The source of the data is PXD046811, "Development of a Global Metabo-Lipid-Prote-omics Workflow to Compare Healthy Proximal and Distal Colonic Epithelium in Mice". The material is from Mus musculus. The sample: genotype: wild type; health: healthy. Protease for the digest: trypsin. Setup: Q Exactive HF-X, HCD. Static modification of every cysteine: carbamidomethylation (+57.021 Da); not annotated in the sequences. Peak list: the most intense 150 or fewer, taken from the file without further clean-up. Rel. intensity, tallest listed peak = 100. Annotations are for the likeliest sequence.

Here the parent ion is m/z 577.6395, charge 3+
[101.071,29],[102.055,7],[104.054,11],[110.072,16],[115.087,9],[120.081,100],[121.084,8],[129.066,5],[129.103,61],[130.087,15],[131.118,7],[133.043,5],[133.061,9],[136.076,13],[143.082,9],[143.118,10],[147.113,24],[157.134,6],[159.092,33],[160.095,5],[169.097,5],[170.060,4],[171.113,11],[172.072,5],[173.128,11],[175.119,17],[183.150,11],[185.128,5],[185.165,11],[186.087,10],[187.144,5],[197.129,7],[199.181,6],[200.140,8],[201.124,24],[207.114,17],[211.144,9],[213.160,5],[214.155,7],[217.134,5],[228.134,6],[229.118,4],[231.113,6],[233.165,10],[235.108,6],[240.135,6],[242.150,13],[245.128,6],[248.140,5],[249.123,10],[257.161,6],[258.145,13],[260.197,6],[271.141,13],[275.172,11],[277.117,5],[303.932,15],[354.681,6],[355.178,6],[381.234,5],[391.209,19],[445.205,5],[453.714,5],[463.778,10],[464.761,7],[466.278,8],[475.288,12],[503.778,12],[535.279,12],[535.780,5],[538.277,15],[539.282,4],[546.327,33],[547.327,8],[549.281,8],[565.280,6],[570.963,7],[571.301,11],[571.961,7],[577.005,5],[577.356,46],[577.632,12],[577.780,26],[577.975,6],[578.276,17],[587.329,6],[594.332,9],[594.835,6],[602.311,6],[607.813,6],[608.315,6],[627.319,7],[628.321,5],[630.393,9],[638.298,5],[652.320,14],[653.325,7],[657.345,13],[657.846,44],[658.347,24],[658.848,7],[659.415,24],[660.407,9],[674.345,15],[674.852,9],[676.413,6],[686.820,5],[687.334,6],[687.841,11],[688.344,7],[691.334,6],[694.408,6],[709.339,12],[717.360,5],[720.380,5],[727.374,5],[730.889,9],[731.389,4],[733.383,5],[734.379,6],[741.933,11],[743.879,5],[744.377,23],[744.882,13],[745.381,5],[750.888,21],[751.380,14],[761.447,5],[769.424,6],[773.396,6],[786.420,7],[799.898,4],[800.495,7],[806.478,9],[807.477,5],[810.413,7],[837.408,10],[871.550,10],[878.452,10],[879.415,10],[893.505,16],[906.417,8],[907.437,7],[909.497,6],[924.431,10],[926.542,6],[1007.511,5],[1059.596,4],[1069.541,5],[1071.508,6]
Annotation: 175.12: y1, 630.39: y5, 800.50: y7, 1059.60: y10, 594.33: y12 2+, 674.35: y13 2+, 730.89: y14 2+, 143.08: b2, 271.14: b3, 200.14: y3-NH3 2+, 257.16: y4-H2O 2+, 115.09: a2, 101.07: Q immonium, 104.05: M immonium, 133.04: C(cam) immonium, 594.84: y12 2+ iso1, 674.85: y13 2+ iso1, 731.39: y14 2+ iso1
Possible identities:
1. AAQLCGAGMAAVVDKIR [probable]
Monoisotopic mass: 1729.8967 Da; Intensity explained: 11%; Backbone bonds with an ion: 8 of 16; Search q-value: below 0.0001; Residues the ladder does not order: G6-A7, G8-A10, A11-V12, V13-I16
Another precursor seems to contribute: RAYFNGQSFIASIQK (3+), giving 147.11: y1, 275.17: y2, 391.21: b3, 475.29: y4, 538.28: b4, 546.33: y5, 652.32: b5, 709.34: b6, 806.48: y7, 893.51: y8, 924.43: b8